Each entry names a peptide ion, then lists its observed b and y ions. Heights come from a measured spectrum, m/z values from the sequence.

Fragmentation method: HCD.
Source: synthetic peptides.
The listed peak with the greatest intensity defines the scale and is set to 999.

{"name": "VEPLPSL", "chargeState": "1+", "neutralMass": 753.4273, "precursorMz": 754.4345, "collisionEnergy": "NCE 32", "peaks": [[219.134,60,"y2"],[229.118,180,"b2"],[316.187,999,"y3"],[326.171,190,"b3"],[429.271,30,"y4"],[439.255,40,"b4"],[526.324,110,"y5"],[536.308,10,"b5"]]}

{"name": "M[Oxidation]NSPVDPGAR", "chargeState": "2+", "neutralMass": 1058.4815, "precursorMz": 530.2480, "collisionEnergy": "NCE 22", "peaks": [[262.086,766,"b2"],[349.118,633,"b3"],[356.193,67,"y7++"],[399.709,67,"y8++"],[400.230,999,"y4"],[515.257,166,"y5"],[545.239,67,"b5"],[660.266,300,"b6"],[711.378,733,"y7"],[798.410,200,"y8"]]}

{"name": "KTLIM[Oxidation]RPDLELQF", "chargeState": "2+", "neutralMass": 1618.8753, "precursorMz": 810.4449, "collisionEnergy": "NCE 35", "peaks": [[166.086,799,"y1"],[230.150,400,"b2"],[294.145,480,"y2"],[343.234,200,"b3"],[407.229,80,"y3"],[456.318,120,"b4"],[486.271,400,"b8++"],[542.813,120,"b9++"],[607.334,999,"b10++"],[663.876,440,"b11++"],[727.905,320,"b12++"],[759.455,120,"b6"],[971.534,280,"b8"],[1017.536,160,"y8"],[1164.572,160,"y9"],[1213.661,599,"b10"],[1277.656,120,"y10"],[1326.745,440,"b11"],[1390.740,120,"y11"]]}

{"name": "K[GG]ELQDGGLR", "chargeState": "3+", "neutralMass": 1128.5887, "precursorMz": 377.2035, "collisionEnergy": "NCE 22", "peaks": [[173.116,20,"y3++"],[175.119,80,"y1"],[186.598,10,"b2++"],[201.627,50,"y4++"],[243.140,40,"b3++"],[259.140,50,"y5++"],[288.203,80,"y2"],[307.169,40,"b4++"],[323.169,50,"y6++"],[345.224,190,"y3"],[364.682,50,"b5++"],[372.188,500,"b2"],[379.711,30,"y7++"],[402.246,539,"y4"],[485.272,410,"b3"],[517.273,999,"y5"],[613.330,70,"b4"],[645.331,170,"y6"],[728.357,10,"b5"],[758.416,10,"y7"]]}

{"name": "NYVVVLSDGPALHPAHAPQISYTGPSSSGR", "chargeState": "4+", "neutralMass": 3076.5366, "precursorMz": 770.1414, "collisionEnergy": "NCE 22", "peaks": [[278.114,486,"b2"],[295.648,26,"y6++"],[324.159,13,"y7++"],[374.683,13,"y8++"],[377.182,683,"b3"],[476.250,263,"b4"],[575.319,145,"b5"],[590.289,92,"y6"],[647.311,105,"y7"],[668.828,92,"y13++"],[683.362,13,"b13++"],[688.403,79,"b6"],[704.347,26,"y14++"],[711.027,13,"y21+++"],[730.035,131,"y22+++"],[748.358,92,"y8"],[768.377,145,"y23+++"],[775.435,26,"b7"],[797.388,408,"y24+++"],[835.082,486,"y25+++"],[856.921,66,"y17++"],[862.443,39,"b25+++"],[868.105,644,"y26+++"],[890.462,26,"b8"],[901.128,999,"y27+++"],[911.422,39,"y9"],[925.451,53,"y18++"],[934.151,618,"y28+++"],[947.483,13,"b9"],[968.482,13,"b29+++"],[998.454,39,"y10"],[1066.038,26,"y21++"],[1094.548,39,"y22++"],[1152.062,13,"y23++"],[1195.578,39,"y24++"],[1252.120,13,"y25++"],[1336.649,13,"y13"]]}

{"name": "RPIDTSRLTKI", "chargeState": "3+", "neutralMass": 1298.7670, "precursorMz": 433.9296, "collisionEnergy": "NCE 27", "peaks": [[132.102,180,"y1"],[254.161,28,"b2"],[260.197,28,"y2"],[367.245,28,"b3"],[409.758,166,"y7++"],[413.730,69,"b7++"],[470.272,42,"b8++"],[482.272,250,"b4"],[520.796,264,"b9++"],[572.340,55,"y10++"],[584.844,999,"b10++"],[933.536,28,"y8"]]}

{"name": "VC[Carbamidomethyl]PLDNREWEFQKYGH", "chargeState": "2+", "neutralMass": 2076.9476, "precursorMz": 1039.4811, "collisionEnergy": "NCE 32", "peaks": [[156.077,999,"y1"],[213.098,899,"y2"],[260.106,490,"b2"],[376.162,739,"y3"],[504.257,360,"y4"],[632.315,130,"y5"],[747.350,210,"y11++"],[779.383,120,"y6"],[855.414,140,"b7"],[909.932,460,"y14++"],[933.436,280,"b14++"],[961.946,150,"b15++"],[984.457,110,"b8"],[1299.579,320,"b10"],[1446.647,140,"b11"],[1493.692,120,"y11"],[1574.706,250,"b12"],[1702.801,250,"b13"]]}

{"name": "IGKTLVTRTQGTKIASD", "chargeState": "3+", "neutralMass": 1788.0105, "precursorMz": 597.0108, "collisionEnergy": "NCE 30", "peaks": [[134.045,82,"y1"],[171.113,82,"b2"],[221.077,224,"y2"],[292.114,82,"y3"],[299.208,204,"b3"],[400.255,265,"b4"],[405.198,41,"y4"],[435.282,41,"b8++"],[513.340,82,"b5"],[533.293,41,"y5"],[538.788,41,"y10++"],[549.835,61,"b10++"],[578.346,20,"b11++"],[589.312,265,"y11++"],[612.408,41,"b6"],[628.870,82,"b12++"],[638.846,428,"y12++"],[691.362,41,"y7"],[692.917,163,"b13++"],[695.388,550,"y13++"],[745.912,999,"y14++"],[749.459,82,"b14++"],[784.978,41,"b15++"],[809.960,82,"y15++"],[838.471,326,"y16++"]]}

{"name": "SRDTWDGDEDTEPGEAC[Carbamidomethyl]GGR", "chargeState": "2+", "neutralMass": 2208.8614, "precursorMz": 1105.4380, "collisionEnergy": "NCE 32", "peaks": [[359.167,166,"b3"],[520.230,166,"y5"],[761.321,999,"b6"],[803.346,555,"y8"],[933.370,333,"b8"],[1033.437,500,"y10"],[1062.412,55,"b9"],[1177.439,389,"b10"],[1277.506,222,"y12"],[1278.487,166,"b11"],[1407.530,166,"b12"],[1449.555,389,"y14"]]}

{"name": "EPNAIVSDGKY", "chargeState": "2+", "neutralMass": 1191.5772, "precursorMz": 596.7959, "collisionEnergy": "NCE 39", "peaks": [[182.081,125,"y1"],[227.103,62,"b2"],[310.176,500,"y2"],[341.146,62,"b3"],[367.198,812,"y3"],[412.183,125,"b4"],[482.225,312,"y4"],[525.267,62,"b5"],[569.257,874,"y5"],[668.325,999,"y6"],[781.409,375,"y7"],[852.446,125,"y8"],[966.489,125,"y9"]]}

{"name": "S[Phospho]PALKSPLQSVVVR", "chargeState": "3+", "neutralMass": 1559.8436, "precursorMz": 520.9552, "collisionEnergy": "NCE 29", "peaks": [[175.119,80,"y1"],[265.058,30,"b2"],[274.187,80,"y2"],[336.096,60,"b3"],[344.211,60,"y6++"],[373.256,370,"y3"],[381.183,30,"b7++"],[449.180,20,"b4"],[449.279,60,"y8++"],[472.324,240,"y4"],[492.795,100,"y9++"],[556.843,210,"y10++"],[559.356,999,"y5"],[613.385,529,"y11++"],[648.904,250,"y12++"],[664.307,40,"b6"],[687.415,629,"y6"],[697.430,120,"y13++"],[800.499,40,"y7"],[874.443,60,"b8"],[897.552,230,"y8"],[984.584,230,"y9"]]}

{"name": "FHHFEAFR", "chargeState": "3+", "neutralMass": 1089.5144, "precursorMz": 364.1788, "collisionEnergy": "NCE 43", "peaks": [[175.119,999,"y1"],[211.600,20,"b3++"],[285.135,809,"b2"],[322.187,240,"y2"],[393.224,440,"y3"],[403.701,30,"y6++"],[422.194,200,"b3"],[522.267,220,"y4"],[669.336,230,"y5"],[806.394,50,"y6"]]}

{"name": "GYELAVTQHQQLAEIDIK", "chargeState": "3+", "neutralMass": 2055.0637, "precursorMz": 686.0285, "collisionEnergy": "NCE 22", "peaks": [[147.113,20,"y1"],[221.092,250,"b2"],[260.197,80,"y2"],[350.135,290,"b3"],[375.224,20,"y3"],[463.219,130,"b4"],[488.308,10,"y4"],[529.298,10,"y9++"],[534.256,150,"b5"],[597.828,80,"y10++"],[617.350,20,"y5"],[628.307,40,"b11++"],[633.324,100,"b6"],[661.857,70,"y11++"],[688.388,70,"y6"],[712.381,569,"y12++"],[734.372,30,"b7"],[761.915,659,"y13++"],[797.433,999,"y14++"],[801.472,50,"y7"],[853.975,649,"y15++"],[918.497,430,"y16++"],[929.530,20,"y8"],[1057.589,10,"y9"],[1194.648,10,"y10"]]}